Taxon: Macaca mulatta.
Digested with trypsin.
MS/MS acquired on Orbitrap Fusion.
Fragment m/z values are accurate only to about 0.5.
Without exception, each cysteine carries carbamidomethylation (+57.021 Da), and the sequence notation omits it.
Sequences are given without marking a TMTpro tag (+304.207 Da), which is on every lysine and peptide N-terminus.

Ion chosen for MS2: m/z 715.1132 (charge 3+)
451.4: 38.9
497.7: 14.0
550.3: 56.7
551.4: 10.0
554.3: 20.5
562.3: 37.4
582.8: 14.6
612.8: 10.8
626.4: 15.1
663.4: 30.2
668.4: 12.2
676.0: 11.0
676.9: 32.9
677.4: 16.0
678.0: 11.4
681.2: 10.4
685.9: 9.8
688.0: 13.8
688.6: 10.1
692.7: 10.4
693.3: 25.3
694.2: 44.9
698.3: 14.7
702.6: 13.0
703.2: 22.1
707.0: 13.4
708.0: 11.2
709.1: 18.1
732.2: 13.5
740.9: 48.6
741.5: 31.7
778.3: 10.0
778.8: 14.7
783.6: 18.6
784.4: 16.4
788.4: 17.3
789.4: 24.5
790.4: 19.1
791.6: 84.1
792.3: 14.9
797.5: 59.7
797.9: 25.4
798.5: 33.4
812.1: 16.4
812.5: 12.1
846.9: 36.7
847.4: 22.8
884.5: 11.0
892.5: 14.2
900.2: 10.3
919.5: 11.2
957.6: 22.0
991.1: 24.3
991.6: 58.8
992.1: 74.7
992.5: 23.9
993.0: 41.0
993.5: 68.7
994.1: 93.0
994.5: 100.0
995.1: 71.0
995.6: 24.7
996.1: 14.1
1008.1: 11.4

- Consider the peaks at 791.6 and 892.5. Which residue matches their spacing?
  Delta = 100.9; match: threonine (T) (residue mass 101.0).

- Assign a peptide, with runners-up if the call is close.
  AADKLGSTQIVK
Estimated confidence: 99%

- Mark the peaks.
  y1 = 451.4, y2 = 550.3, y2 isotope = 551.4, b3 = 562.3, b6++ = 582.8, b7++ = 626.4, y3 = 663.4, b8++ = 676.9, b9++ = 740.9, y4 = 791.6, b10++ = 797.5, b11++ = 846.9, y11++ = 884.5, y5 = 892.5, b4 = 994.5